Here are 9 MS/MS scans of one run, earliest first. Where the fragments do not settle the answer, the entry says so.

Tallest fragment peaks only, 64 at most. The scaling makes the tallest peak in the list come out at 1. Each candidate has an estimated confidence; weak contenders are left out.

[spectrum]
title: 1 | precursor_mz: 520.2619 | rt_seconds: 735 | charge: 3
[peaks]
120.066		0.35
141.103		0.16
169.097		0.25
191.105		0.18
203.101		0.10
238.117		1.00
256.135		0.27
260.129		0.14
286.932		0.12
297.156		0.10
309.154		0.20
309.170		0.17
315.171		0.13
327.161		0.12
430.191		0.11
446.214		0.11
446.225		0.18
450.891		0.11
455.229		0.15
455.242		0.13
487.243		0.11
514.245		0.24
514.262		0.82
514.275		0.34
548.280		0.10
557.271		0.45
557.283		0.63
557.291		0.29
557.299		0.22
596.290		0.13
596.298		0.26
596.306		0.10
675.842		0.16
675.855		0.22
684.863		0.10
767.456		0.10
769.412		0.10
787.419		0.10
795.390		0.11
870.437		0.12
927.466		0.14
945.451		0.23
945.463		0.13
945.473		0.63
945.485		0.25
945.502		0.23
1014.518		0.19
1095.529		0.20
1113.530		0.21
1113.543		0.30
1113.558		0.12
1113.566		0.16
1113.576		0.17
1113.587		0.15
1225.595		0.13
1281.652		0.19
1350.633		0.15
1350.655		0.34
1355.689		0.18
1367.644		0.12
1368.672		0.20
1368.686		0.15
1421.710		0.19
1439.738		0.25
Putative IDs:
* DKADKASASAPAPASAT, probability 0.90
Modified residues: none | Chemical formula: C64H107N19O26 | Bond coverage: 7 of 16 | Protein: Integral membrane protein 2C (ITM2C, Q9NQX7) | Position in protein: 16-32
Annotated peaks: {"514.262": "precursor-H2O 3+", "557.283": "b12 2+", "120.066": "y1", "1350.655": "b15-H2O", "1439.738": "b16", "1368.672": "b15", "1095.529": "b12-H2O", "1281.652": "b14", "1421.710": "b16-H2O", "446.225": "y5", "191.105": "y2", "675.842": "b15-H2O 2+", "927.466": "b10-H2O", "260.129": "y3-H2O", "315.171": "b3", "945.463": "b10", "1113.558": "b12", "430.191": "b4", "596.306": "y7-H2O", "548.280": "b12-H2O 2+", "297.156": "b3-H2O"}

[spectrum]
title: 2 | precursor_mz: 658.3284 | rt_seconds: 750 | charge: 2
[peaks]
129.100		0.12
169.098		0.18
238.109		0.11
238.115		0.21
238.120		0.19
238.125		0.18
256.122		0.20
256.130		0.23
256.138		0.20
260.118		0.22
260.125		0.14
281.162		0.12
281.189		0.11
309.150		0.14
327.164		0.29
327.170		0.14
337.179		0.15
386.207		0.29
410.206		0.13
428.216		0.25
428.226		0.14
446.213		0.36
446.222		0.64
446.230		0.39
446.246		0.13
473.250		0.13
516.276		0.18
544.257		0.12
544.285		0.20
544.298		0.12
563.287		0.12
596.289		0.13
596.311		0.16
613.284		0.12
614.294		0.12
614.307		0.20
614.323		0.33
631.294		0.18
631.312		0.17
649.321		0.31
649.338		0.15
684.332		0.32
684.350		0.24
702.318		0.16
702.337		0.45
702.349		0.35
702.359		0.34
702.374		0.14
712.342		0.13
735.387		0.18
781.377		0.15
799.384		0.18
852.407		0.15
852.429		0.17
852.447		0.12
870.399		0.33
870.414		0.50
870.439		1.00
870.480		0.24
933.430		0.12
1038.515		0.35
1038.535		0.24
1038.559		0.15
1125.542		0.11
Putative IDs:
* ADKASASAPAPASAT, probability 0.90
Modified residues: none | Chemical formula: C54H90N16O22 | Bond coverage: 7 of 14 | Protein: Integral membrane protein 2C (ITM2C, Q9NQX7) | Position in protein: 18-32
Annotated peaks: {"870.439": "b10", "446.222": "y5", "702.337": "b8", "1038.515": "b12", "684.332": "b8-H2O", "649.321": "precursor-H2O 2+", "327.164": "int. ASAP", "386.207": "b4", "428.216": "y5-H2O", "256.130": "int. SAP", "238.115": "int. SAP-H2O", "614.307": "y7", "799.384": "b9", "631.312": "b7", "852.429": "b10-H2O", "596.311": "y7-H2O", "781.377": "b9-H2O", "260.125": "y3-H2O", "563.287": "b13 2+", "614.294": "y14-NH3 2+", "613.284": "b7-H2O", "1125.542": "b13"}

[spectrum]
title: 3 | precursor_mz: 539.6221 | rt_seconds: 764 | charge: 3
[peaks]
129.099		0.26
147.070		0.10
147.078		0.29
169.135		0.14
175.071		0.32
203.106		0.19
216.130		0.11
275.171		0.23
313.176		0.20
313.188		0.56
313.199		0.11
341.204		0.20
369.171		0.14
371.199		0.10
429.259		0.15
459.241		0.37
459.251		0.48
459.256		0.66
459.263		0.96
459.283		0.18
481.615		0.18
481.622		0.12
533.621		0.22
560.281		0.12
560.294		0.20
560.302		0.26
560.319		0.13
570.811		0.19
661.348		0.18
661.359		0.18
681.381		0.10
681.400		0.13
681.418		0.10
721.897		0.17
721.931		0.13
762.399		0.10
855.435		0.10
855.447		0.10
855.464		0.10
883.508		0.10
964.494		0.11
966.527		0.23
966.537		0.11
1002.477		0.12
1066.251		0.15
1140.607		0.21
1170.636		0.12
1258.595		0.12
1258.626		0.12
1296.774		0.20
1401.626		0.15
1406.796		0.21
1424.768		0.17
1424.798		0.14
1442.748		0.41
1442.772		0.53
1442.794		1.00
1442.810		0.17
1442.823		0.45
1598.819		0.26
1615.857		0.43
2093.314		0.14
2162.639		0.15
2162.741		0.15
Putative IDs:
* SSPVKAGVETTTPSKQ, probability 0.98
Modified residues: none | Chemical formula: C68H117N19O26 | Bond coverage: 8 of 15
Annotated peaks: {"1442.794": "y14", "459.256": "y4", "313.188": "int. PSK", "175.071": "b2", "147.078": "y1", "560.302": "y5", "275.171": "y2", "533.621": "precursor-H2O 3+", "1140.607": "b12-H2O", "661.348": "y6", "1424.768": "y14-H2O", "721.897": "y14 2+", "371.199": "b4", "855.464": "b9", "762.399": "y7"}

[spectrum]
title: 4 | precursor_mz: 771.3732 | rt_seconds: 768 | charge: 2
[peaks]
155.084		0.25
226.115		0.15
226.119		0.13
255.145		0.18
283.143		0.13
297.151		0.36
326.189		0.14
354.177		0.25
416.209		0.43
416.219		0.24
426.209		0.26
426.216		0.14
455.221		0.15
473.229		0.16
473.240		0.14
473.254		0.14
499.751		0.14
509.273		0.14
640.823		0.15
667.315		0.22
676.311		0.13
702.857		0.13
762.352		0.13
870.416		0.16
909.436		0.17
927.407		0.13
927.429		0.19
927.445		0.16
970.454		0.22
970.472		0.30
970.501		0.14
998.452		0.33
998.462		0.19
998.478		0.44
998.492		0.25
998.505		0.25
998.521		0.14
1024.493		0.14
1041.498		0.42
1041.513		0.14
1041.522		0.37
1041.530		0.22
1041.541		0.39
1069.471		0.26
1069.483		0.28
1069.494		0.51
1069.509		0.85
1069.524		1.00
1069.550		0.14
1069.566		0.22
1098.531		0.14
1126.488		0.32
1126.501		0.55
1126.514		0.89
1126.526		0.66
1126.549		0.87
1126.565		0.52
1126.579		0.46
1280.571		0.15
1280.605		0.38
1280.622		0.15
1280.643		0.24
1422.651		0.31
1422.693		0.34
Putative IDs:
* RPGDGGTASAGAAGPGAAT, probability 0.98
Modified residues: none | Chemical formula: C61H100N22O25 | Bond coverage: 9 of 18 | Protein: Protein CDV3 homolog (CDV3, Q9UKY7) | Position in protein: 57-75
Annotated peaks: {"1069.509": "b13", "1126.526": "b14", "416.209": "y5", "1041.498": "y14-H2O", "1280.605": "b16", "1422.651": "b18", "970.472": "a12", "426.209": "b4", "667.315": "b17-H2O 2+", "998.462": "b12", "927.429": "b11", "870.416": "b10", "455.221": "y6-H2O", "473.240": "y6", "1098.531": "y15-H2O", "1041.513": "a13", "226.119": "int. AGP", "283.143": "int. AGPG", "762.352": "precursor-H2O 2+", "676.311": "b17 2+"}

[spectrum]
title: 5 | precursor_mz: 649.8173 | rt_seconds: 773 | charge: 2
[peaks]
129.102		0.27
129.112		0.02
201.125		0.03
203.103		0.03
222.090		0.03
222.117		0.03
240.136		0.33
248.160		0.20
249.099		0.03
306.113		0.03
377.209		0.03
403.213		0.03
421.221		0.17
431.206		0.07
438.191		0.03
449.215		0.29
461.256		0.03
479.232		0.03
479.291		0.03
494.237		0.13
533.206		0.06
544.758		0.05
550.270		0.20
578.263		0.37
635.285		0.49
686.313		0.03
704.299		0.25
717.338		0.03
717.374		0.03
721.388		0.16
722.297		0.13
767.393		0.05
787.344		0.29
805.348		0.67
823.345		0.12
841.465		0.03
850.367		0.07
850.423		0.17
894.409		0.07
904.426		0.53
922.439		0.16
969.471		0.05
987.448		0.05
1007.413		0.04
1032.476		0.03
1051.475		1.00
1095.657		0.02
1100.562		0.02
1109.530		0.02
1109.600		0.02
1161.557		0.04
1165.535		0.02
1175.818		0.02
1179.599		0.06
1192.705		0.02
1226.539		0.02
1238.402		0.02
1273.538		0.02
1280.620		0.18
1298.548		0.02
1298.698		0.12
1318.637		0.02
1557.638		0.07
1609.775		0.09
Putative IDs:
* [Gln->pyro-Glu]-QVTHEGSTVEKT, probability 0.99
Modified residues: cyclisation to pyroglutamate on the N-terminus | Chemical formula: C54H87N15O22 | Bond coverage: 9 of 11
Annotated peaks: {"1051.475": "b10", "805.348": "b8-H2O", "904.426": "b9-H2O", "635.285": "b6", "578.263": "b5", "449.215": "b4", "704.299": "b7-H2O", "248.160": "y2", "850.423": "y8", "421.221": "a4", "922.439": "b9", "722.297": "b7", "494.237": "y9 2+", "823.345": "b8", "431.206": "b4-H2O", "969.471": "y9-H2O", "544.758": "y10 2+", "1161.557": "b11-H2O", "377.209": "y3", "201.125": "int. VT"}

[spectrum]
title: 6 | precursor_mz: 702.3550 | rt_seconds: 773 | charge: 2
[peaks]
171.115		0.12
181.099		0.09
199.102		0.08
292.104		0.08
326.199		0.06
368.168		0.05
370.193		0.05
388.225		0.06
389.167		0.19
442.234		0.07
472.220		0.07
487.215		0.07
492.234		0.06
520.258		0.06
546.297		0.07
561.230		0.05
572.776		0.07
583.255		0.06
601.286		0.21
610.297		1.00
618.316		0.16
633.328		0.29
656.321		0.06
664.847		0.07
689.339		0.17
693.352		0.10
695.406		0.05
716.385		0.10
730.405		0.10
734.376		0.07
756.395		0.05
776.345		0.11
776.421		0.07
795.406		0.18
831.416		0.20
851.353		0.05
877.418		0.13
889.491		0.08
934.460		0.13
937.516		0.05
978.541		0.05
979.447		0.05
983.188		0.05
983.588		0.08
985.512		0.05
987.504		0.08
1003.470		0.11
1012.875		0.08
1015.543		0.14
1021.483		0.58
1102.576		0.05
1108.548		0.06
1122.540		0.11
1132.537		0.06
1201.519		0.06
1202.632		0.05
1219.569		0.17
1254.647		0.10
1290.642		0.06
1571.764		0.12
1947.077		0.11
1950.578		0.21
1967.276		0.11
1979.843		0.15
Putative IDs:
* LAPTSGTSAKTPSEG, probability 0.99
Modified residues: none | Chemical formula: C58H98N16O24 | Bond coverage: 10 of 14 | Protein: Peroxisomal multifunctional enzyme type 2 (HSD17B4, P51659) | Position in protein: 605-619
Annotated peaks: {"610.297": "y13 2+", "1021.483": "y11", "601.286": "y6-NH3", "389.167": "y4", "1219.569": "y13", "689.339": "y7", "618.316": "y6", "1015.543": "b11", "934.460": "y10", "877.418": "y9", "1122.540": "y12", "1003.470": "y11-H2O", "693.352": "precursor-H2O 2+", "664.847": "b14 2+", "656.321": "b14-NH3 2+", "1290.642": "y14"}

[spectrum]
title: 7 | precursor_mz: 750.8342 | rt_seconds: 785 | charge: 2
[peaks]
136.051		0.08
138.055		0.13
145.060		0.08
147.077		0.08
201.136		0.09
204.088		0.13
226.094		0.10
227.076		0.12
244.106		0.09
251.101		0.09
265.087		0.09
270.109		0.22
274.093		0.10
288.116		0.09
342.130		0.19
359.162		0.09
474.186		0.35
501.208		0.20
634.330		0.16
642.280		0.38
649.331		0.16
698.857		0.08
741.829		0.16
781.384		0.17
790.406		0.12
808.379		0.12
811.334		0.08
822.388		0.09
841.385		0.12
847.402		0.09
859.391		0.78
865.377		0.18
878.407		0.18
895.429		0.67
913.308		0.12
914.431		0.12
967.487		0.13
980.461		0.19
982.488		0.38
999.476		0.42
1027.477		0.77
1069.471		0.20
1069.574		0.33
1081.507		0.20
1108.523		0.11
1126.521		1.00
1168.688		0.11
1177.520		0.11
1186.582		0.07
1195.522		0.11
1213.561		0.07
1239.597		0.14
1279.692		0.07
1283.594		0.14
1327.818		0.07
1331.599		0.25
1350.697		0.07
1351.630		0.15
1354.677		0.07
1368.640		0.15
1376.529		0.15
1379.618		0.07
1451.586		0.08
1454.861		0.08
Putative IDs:
* [Acetyl]-ASSSGSSPRPAPDEN, probability 0.90
Modified residues: acetylation on the N-terminus | Chemical formula: C59H93N19O27 | Bond coverage: 6 of 14 | Protein: TNF receptor-associated factor 1 (TRAF1, Q13077) | Position in protein: 2-16
Annotated peaks: {"1126.521": "y11", "859.391": "b9", "1027.477": "b11", "895.429": "y8", "642.280": "y6", "474.186": "y4", "270.109": "b3-H2O", "1069.471": "y10", "342.130": "int. PDE", "878.407": "y8-NH3", "634.330": "int. PRPAPD", "741.829": "precursor-H2O 2+", "841.385": "b9-H2O", "1195.522": "y12-H2O", "1108.523": "y11-H2O", "288.116": "b3", "145.060": "int. SG", "1213.561": "y12"}

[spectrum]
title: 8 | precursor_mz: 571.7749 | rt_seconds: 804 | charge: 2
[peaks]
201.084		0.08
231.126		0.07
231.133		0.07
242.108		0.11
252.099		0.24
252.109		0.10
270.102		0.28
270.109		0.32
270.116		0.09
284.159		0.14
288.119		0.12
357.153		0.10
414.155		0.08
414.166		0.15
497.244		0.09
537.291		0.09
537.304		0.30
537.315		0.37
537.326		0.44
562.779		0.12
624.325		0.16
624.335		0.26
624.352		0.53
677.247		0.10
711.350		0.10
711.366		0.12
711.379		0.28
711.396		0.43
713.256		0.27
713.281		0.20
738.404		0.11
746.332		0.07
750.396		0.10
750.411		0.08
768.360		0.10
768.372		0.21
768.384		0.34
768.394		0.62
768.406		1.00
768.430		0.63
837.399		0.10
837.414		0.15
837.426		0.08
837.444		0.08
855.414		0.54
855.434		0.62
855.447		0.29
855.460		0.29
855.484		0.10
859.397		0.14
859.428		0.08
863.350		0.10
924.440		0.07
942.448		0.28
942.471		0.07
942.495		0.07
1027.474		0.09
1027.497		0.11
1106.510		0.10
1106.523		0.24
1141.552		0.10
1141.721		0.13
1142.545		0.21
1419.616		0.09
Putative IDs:
* [Acetyl]-ASSSGSSPRPAP, probability 0.98
Modified residues: acetylation on the N-terminus | Chemical formula: C46H75N15O19 | Bond coverage: 8 of 11 | Protein: TNF receptor-associated factor 1 (TRAF1, Q13077) | Position in protein: 2-13
Annotated peaks: {"855.434": "y9", "768.394": "y8", "624.352": "y6", "537.315": "y5", "270.109": "b3-H2O", "711.379": "y7", "1142.545": "precursor", "414.166": "b5-H2O", "859.397": "b9", "284.159": "y3", "288.119": "b3", "562.779": "precursor-H2O 2+", "750.396": "y8-H2O", "1027.474": "b11", "201.084": "b2", "837.426": "y9-H2O", "942.471": "y10", "924.440": "y10-H2O"}

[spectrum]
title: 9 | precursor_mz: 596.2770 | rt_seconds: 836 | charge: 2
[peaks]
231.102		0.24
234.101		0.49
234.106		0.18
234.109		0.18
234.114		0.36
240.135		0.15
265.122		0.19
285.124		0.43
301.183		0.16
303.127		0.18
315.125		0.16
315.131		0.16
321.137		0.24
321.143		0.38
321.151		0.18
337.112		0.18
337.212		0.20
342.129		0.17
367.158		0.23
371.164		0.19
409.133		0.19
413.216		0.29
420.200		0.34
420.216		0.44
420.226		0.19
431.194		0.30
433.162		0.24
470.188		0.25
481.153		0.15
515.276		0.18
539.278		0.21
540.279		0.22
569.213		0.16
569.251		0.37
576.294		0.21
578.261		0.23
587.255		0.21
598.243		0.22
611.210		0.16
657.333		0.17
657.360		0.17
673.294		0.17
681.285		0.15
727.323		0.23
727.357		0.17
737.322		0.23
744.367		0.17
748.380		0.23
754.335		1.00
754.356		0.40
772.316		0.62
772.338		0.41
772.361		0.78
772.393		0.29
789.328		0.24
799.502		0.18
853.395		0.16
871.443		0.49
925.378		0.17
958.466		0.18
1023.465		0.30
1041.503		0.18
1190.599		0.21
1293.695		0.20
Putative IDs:
* GQEETAGVVSTN, probability 0.75
* another sequence or form, probability 0.25
Annotated peaks: {"754.335": "b8-H2O", "420.216": "y4", "772.338": "b8", "321.143": "y3", "748.380": "y8", "598.243": "b6-H2O", "576.294": "y6", "234.109": "y2", "1041.503": "b11-H2O", "303.127": "y3-H2O", "958.466": "b10", "853.395": "b9-H2O", "315.131": "b3"}

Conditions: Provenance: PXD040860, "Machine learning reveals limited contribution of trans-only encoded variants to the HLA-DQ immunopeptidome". The sample was taken from Homo sapiens. Conditions of this sample: run type: fraction series; strain: IHW09043; material: HLA-homozygous B lymphoblastoid cells; medium: RPMI with 15% fetal bovine serum and sodium pyruvate; extract: HLA-DQ-bound peptides (SPVL3 antibody affinity eluate); fraction: RP-HPLC fraction 14. Enzyme field: none; sample not digested. Recorded on TripleTOF 5600.